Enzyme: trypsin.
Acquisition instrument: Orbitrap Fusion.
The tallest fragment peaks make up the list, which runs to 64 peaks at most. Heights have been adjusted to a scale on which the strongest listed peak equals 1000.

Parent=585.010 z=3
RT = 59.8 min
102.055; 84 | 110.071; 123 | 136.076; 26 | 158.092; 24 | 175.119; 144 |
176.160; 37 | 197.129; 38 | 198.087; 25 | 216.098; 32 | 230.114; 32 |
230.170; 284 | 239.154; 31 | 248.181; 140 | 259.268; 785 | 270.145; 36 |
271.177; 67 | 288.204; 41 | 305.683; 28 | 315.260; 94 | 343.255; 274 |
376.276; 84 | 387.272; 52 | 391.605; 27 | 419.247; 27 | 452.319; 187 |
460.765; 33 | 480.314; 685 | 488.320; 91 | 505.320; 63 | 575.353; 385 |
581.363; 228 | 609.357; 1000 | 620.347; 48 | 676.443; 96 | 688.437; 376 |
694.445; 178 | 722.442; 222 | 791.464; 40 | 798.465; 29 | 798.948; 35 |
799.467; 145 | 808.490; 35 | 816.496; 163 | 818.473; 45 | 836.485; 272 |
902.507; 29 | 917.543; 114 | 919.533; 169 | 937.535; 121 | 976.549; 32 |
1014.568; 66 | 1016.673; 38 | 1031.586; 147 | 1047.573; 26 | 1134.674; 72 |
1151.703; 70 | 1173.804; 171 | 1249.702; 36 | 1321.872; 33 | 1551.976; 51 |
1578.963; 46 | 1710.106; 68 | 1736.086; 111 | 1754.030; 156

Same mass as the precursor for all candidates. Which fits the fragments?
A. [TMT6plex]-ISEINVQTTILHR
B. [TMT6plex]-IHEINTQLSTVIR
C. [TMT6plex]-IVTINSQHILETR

Candidate B: [TMT6plex]-IHEINTQLSTVIR.

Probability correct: 99%
Identified fragments:
* 102.055 = immonium E
* 110.071 = immonium H
* 158.092 = y1-NH3
* 175.119 = y1
* 198.087 = internal NT-H2O
* 216.098 = internal NT
* 230.114 = internal TQ
* 230.170 = cleaved tag
* 271.177 = y2-NH3
* 288.204 = y2
* 315.260 = a1
* 343.255 = b1
* 387.272 = y3
* 452.319 = a2
* 480.314 = b2
* 488.320 = y4
* 575.353 = y5
* 581.363 = a3
* 609.357 = b3
* 688.437 = y6
* 694.445 = a4
* 722.442 = b4
* 799.467 = y7-NH3
* 808.490 = a5
* 816.496 = y7
* 818.473 = b5-H2O
* 836.485 = b5
* 917.543 = y8
* 937.535 = b6
* 1014.568 = y9-NH3
* 1031.586 = y9
* 1047.573 = b7-H2O